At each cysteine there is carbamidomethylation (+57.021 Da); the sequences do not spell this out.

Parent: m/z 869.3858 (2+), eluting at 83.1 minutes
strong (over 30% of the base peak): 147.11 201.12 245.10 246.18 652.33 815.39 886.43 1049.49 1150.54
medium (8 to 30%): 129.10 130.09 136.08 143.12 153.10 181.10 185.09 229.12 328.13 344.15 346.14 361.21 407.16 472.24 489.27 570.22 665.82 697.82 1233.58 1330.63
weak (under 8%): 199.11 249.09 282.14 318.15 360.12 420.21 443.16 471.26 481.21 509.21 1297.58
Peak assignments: 129.10 [y1-H2O] | 130.09 [y1-NH3] | 136.08 [imm(Y)] | 147.11 [y1] | 201.12 [a2] | 229.12 [b2] | 245.10 [int PM[+15.9949]] | 246.18 [y2] | 249.09 [int M[+15.9949]T] | 328.13 [int PM[+15.9949]T-H2O] | 344.15 [b3] | 346.14 [int PM[+15.9949]T] | 360.12 [int DPM[+15.9949]] | 361.21 [y3] | 407.16 [int YQD] | 471.26 [y4-H2O] | 472.24 [y4-NH3] | 489.27 [y4] | 509.21 [int PM[+15.9949]TY] | 570.22 [b5-H2O] | 652.33 [y5] | 665.82 [y11-CH4SO 2+] | 697.82 [y11 2+] | 815.39 [y6] | 886.43 [y7] | 1049.49 [y8] | 1150.54 [y9] | 1233.58 [y10-CH4SO] | 1297.58 [y10] | 1330.63 [y11-CH4SO]
Ranked matches: {"DIDPM[+15.9949]TYAYYQDVK": 0.99}
Modified residues: oxidation on M5
Precursor error: -1.9 ppm
Bonds covered: 12 of 13
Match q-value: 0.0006

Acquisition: Sample details: organism: Clostridium kluyveri-dominated enrichment culture; material: cell pellet; medium: mineral medium. Peptides were generated by digestion with trypsin. Measured on Q Exactive (HCD).